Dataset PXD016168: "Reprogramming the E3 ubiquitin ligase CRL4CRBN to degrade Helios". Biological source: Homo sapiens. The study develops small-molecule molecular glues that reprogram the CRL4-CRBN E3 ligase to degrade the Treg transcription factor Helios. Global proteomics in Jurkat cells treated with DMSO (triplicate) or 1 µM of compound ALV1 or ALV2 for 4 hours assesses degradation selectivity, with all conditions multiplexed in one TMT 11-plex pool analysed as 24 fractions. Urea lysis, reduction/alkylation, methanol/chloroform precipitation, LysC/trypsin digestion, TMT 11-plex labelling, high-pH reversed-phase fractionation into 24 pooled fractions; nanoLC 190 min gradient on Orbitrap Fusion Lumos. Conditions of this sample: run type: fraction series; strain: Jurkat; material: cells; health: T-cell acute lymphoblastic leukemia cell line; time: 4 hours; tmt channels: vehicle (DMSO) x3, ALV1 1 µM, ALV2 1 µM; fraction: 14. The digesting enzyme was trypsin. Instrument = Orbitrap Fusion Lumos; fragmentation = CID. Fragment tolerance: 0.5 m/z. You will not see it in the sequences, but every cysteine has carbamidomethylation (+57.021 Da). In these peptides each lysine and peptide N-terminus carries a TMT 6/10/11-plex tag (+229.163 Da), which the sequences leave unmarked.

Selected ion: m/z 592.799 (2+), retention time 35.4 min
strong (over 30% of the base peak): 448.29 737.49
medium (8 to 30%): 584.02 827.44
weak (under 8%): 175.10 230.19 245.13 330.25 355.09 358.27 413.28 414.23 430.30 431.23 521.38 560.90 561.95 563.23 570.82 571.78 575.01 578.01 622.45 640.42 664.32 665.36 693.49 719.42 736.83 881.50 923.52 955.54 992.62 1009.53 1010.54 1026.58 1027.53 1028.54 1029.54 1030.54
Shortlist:
1. QYTDWSR 0.99
Modified residues: only the fixed ones
Chemical formula: C50[13C]4H78N13[15N]O16
Intensity explained: 78%
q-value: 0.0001
Protein's organism: Homo sapiens
Precursor neutral mass: 1183.583 Da
Marked peaks: 330.25 is a1, 358.27 is b1, 430.30 is y3-H2O, 448.29 is y3, 521.38 is b2, 584.02 is precursor-H2O++, 622.45 is b3, 664.32 is y5, 719.42 is b4-H2O, 737.49 is b4, 827.44 is y6, 923.52 is b5, 1010.54 is b6